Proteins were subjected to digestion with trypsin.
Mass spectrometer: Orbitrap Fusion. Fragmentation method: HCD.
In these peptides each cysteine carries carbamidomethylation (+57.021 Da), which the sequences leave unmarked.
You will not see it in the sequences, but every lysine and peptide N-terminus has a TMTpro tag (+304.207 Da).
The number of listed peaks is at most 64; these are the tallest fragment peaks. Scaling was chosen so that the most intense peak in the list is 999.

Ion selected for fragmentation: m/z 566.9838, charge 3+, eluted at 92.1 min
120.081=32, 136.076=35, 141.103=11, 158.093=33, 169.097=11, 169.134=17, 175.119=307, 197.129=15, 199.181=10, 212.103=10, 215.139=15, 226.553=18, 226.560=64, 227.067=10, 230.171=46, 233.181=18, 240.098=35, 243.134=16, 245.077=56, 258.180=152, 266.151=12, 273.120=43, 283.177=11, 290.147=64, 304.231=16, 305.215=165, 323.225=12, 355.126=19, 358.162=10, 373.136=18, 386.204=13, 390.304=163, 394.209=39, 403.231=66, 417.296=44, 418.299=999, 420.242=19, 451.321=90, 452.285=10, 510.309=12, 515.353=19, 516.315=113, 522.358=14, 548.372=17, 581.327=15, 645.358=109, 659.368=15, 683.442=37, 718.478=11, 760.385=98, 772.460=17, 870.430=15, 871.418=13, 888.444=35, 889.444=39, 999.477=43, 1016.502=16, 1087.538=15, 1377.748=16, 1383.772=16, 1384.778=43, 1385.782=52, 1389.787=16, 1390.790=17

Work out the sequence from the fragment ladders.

The precursor m/z of 566.9838 at charge 3+ translates to a neutral mass of 1697.930 Da.

y series from the C-terminal end, starting value H2O + H+ (19.018):
y1 175.119: +156.101 = R
y2 290.147: +115.028 = D
y3 403.231: +113.084 = L/I
y4 516.315: +113.084 = L/I
y5 645.358: +129.043 = E
y6 760.385: +115.027 = D
y7 888.444: +128.059 = Q
y8 1016.502: +128.058 = Q
y9 1087.538: +71.036 = A
MH+ exceeds the last y ion by 611.40, corresponding to a gap, not read here

b series, read from the N-terminus, beginning at a proton (1.007):
b1 418.299: +417.292 = L/I with the terminal +304.21
b2 515.353: +97.054 = P
b4 683.442: +168.089 = a gap that may be A + P (this step gives no order)

Joining the ladders at b 515.353 and y 1087.538: 97.05 = P

The matched peptide is LPPAQQDEIIDR, calculated mass 1697.927 Da. The steps do not tell L from I, so the letters chosen there are not shown by the ladders.

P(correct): 0.99
Marked peaks: 141.103 (int. PA-CO), 158.093 (y1-NH3), 169.097 (int. PA), 175.119 (y1), 215.139 (int. EI-CO), 227.067 (int. DE-H2O), 243.134 (int. EI), 245.077 (int. DE), 266.151 (int. PPA), 273.120 (y2-NH3), 290.147 (y2), 305.215 (whole tag), 355.126 (int. QDE-H2O), 358.162 (int. DEI), 373.136 (int. QDE), 386.204 (y3-NH3), 390.304 (a1), 394.209 (int. PPAQ), 403.231 (y3), 418.299 (b1), 515.353 (b2), 516.315 (y4), 645.358 (y5), 683.442 (b4), 760.385 (y6), 870.430 (y7-H2O), 871.418 (y7-NH3), 888.444 (y7), 889.444 (y7 M+1), 999.477 (y8-NH3), 1016.502 (y8), 1087.538 (y9)